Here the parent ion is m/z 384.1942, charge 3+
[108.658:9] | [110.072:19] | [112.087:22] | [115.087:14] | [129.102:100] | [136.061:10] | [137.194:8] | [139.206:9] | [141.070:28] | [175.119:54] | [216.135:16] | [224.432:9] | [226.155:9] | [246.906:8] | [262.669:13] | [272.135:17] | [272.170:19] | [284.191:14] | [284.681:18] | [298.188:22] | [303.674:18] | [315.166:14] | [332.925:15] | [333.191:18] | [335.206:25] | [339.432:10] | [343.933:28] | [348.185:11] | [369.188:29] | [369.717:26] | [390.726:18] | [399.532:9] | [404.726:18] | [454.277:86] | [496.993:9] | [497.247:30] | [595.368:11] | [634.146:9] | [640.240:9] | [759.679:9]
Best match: unknown
Measured neutral mass: 1149.561 Da

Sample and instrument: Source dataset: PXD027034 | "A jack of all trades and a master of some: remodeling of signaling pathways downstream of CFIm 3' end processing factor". The analysed material came from Homo sapiens. The sample: material: cultured cells (cell line). Spectra from Q Exactive HF.